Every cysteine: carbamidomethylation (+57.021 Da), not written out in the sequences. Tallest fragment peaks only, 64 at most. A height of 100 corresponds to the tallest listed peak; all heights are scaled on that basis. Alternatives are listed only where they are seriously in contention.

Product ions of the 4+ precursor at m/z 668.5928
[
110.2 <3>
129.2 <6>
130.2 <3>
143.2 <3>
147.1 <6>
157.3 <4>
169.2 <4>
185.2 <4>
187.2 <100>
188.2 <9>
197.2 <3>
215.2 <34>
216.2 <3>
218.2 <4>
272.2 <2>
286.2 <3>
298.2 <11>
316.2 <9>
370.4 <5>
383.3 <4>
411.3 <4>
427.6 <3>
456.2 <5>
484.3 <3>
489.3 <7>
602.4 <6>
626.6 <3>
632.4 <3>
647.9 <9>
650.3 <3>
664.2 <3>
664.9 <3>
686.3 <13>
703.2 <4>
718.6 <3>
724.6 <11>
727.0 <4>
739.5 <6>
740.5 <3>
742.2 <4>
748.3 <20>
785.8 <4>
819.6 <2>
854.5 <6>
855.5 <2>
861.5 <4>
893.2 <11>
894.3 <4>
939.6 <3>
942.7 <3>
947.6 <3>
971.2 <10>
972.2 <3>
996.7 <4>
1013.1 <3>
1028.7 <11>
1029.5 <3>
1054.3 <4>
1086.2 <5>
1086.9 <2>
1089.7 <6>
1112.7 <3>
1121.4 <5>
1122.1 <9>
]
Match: TLTIADNGVGM[+31.9898]NRDDVIDHLGTIAK, 0.80
Measured neutral mass: 2670.342 Da
Assignments: immonium H (110.2) | y1 (147.1) | a2 (187.2) | b2-H2O (197.2) | b2 (215.2) | y2 (218.2) | b3-H2O (298.2) | b3 (316.2) | b4-H2O (411.3) | y5 (489.3) | y6 (602.4) | y19+++ (686.3) | y20+++ (724.6) | y13++ (727.0) | y7 (739.5) | y7 isotope (740.5) | y21+++ (748.3) | y8 (854.5) | y8 isotope (855.5) | b10 (942.7) | y21++ (1122.1)

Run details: Cleaved with trypsin. Measured on Orbitrap Fusion Lumos. MS2 resolution: low (0.5 m/z tolerance).